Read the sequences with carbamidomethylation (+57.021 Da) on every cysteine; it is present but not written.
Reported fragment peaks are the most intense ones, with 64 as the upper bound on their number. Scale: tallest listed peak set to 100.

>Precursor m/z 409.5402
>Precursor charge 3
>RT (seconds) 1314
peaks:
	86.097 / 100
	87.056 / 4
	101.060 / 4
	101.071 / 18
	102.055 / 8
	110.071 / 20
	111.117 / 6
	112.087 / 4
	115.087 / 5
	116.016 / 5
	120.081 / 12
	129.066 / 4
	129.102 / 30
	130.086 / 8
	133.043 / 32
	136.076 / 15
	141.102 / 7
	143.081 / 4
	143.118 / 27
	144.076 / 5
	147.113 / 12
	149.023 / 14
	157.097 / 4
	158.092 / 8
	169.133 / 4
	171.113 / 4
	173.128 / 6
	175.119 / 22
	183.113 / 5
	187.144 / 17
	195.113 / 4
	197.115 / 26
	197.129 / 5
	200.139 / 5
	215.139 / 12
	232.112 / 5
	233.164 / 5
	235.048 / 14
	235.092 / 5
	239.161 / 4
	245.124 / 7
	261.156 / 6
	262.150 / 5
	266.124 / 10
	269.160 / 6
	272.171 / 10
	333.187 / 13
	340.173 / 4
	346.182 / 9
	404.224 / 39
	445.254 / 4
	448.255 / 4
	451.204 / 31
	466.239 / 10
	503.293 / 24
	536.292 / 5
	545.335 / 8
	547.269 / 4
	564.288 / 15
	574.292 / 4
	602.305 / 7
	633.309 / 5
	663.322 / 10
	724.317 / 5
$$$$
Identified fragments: {"86.097": "imm(L/I)", "404.224": "y4", "133.043": "imm(C(cam))", "451.204": "b4", "143.118": "internal VA-CO", "503.293": "y5", "175.119": "y1", "110.071": "imm(H)", "101.071": "imm(Q)", "564.288": "b5", "333.187": "y3", "663.322": "y6", "266.124": "b2", "158.092": "y1-NH3", "245.124": "y2-NH3", "536.292": "a5", "724.317": "b6", "115.087": "internal AA-CO", "262.150": "y2", "171.113": "internal VA", "112.087": "imm(R-NH3)", "143.081": "internal AA"}
Top candidate: HQGQICVAASR - 0.99
PTMs: only the fixed ones
Theoretical neutral mass: 1225.5986 Da
Share of listed intensity explained: 55%
Cleavages seen: 8 of 10
Measured neutral mass: 1225.599 Da
Termini: one end was not made by the enzyme

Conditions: The sample: material: liver. The peptides result from digestion with trypsin. Fragmentation: HCD.